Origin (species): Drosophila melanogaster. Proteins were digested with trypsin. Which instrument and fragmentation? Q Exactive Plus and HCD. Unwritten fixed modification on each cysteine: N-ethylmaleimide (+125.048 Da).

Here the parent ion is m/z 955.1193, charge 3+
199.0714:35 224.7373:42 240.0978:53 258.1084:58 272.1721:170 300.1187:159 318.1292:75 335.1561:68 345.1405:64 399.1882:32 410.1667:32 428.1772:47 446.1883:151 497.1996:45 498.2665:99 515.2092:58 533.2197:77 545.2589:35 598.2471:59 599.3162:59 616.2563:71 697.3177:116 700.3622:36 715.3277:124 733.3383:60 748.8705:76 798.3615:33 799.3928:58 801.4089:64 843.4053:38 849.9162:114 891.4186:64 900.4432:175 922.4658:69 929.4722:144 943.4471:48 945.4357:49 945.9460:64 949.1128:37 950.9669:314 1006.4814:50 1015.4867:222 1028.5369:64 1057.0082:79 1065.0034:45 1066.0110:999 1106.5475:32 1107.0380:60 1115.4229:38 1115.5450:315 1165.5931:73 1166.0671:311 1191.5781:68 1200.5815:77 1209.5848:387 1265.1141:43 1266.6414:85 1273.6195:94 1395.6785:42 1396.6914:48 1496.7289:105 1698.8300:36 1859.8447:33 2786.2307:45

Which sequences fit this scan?
TSEQSTVTETTTTTETHVQTTTPEPR (99%)

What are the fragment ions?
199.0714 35 ?
224.7373 42 ?
240.0978 53 int(EQ-18)
258.1084 58 int(EQ)
272.1721 170 y2
300.1187 159 b3-18
318.1292 75 b3
335.1561 68 ?
345.1405 64 int(SEQ)
399.1882 32 ?
410.1667 32 ?
428.1772 47 b4-18
446.1883 151 b4
497.1996 45 ?
498.2665 99 y4
515.2092 58 b5-18
533.2197 77 b5
545.2589 35 ?
598.2471 59 ?
599.3162 59 y5
616.2563 71 b6-18
697.3177 116 ?
700.3622 36 y6
715.3277 124 b7-18
733.3383 60 b7
748.8705 76 y13^2
798.3615 33 ?
799.3928 58 y14^2
801.4089 64 y7
843.4053 38 ?
849.9162 114 y15^2
891.4186 64 ?
900.4432 175 y16^2
922.4658 69 ?
929.4722 144 y8
943.4471 48 ?
945.4357 49 ?
945.9460 64 ?
949.1128 37 parent-18^3
950.9669 314 y17^2
1006.4814 50 y18-18^2
1015.4867 222 y18^2
1028.5369 64 y9
1057.0082 79 y19-18^2
1065.0034 45 ?
1066.0110 999 y19^2
1106.5475 32 y20-18^2
1107.0380 60 y20-17^2
1115.4229 38 ?
1115.5450 315 y20^2
1165.5931 73 y10
1166.0671 311 y21^2
1191.5781 68 ?
1200.5815 77 y22-18^2
1209.5848 387 y22^2
1265.1141 43 ?
1266.6414 85 y11
1273.6195 94 y23^2
1395.6785 42 y12
1396.6914 48 y12 M+1
1496.7289 105 y13
1698.8300 36 y15
1859.8447 33 ?
2786.2307 45 ?

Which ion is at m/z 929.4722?
The identity of the m/z 929.4722 peak is y8: the last 8 residues (QTTTPEPR), charge 1+.

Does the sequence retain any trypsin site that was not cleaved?
Missed cleavages: none.

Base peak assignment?
m/z 1066.0110 represents y19^2, namely the last 19 residues (TETTTTTETHVQTTTPEPR), charge 2+.

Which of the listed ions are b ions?
b3, b4, b5 and b7.